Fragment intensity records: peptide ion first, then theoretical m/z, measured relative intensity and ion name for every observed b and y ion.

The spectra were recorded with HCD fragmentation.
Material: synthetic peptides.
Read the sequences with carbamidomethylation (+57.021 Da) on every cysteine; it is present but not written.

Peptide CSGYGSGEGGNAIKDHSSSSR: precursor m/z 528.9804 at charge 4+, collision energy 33
175.119 2 y1
248.070 16 b2
262.151 2 y2
305.091 21 b3
330.657 7 y6²⁺
349.183 5 y3
363.188 2 y10³⁺
388.170 5 y7²⁺
401.202 4 y11³⁺
420.209 5 y12³⁺
436.215 12 y4
439.216 18 y13³⁺
452.218 13 y8²⁺
468.155 6 b4
501.238 16 y15³⁺
508.760 16 y9²⁺
523.247 26 y5
525.176 5 b5
530.249 14 y16³⁺
544.278 20 y10²⁺
549.256 26 y17³⁺
601.300 14 y11²⁺
603.610 8 y18³⁺
622.617 8 y19³⁺
629.810 25 y12²⁺
651.628 2 y20³⁺
658.321 100 y13²⁺
660.306 14 y6
669.230 9 b7
722.842 12 y14²⁺
751.353 31 y15²⁺
775.333 16 y7
794.869 12 y16²⁺
823.380 37 y17²⁺
903.428 15 y8
1016.512 4 y9

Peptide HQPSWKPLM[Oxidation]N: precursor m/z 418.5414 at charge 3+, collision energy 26
133.061 64 y1
225.608 7 b4²⁺
266.125 100 b2
280.096 11 y2
450.210 12 b4
487.764 67 b8²⁺
490.233 9 y4
618.328 11 y5
636.289 21 b5

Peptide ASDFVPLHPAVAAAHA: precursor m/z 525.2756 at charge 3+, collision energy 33
159.076 25 b2
227.114 28 y2
274.103 29 b3
298.151 9 y3
354.195 10 y8²⁺
369.188 6 y4
421.172 10 b4
422.725 44 y9²⁺
440.225 7 y5
479.267 3 y10²⁺
520.240 3 b5
527.793 100 y11²⁺
539.294 6 y6
577.327 27 y12²⁺
610.331 6 y7
638.838 2 b13²⁺
650.862 5 y13²⁺
707.383 82 y8
708.375 32 y14²⁺
742.886 1 b15²⁺
751.891 3 y15²⁺
844.442 9 y9
957.526 3 y10
1054.579 22 y11
1276.668 1 b13

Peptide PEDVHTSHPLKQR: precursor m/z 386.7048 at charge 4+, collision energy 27
175.119 9 y1
227.103 9 b2
272.682 2 y4²⁺
289.632 10 b5²⁺
301.803 5 b8³⁺
303.178 11 y2
321.208 100 y5²⁺
340.156 1 b6²⁺
342.130 35 b3
368.540 18 y9³⁺
383.672 1 b7²⁺
389.738 7 y6²⁺
401.563 20 y10³⁺
431.272 64 y3
433.254 5 y7²⁺
439.906 8 y11³⁺
441.198 7 b4
452.201 19 b8²⁺
482.920 22 y12³⁺
483.778 35 y8²⁺
544.357 31 y4
552.307 10 y9²⁺
578.257 4 b5
601.841 2 y10²⁺
641.409 39 y5
766.337 6 b7

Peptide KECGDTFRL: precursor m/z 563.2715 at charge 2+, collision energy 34
132.102 2 y1
258.145 16 b2
288.203 6 y2
346.139 1 b6²⁺
418.175 6 b3
434.703 6 y7²⁺
435.271 8 y3
475.197 1 b4
497.724 9 b8²⁺
499.224 1 y8²⁺
536.319 55 y4
590.224 11 b5
651.346 9 y5
691.272 3 b6
708.367 39 y6
838.340 3 b7
868.398 100 y7
997.441 82 y8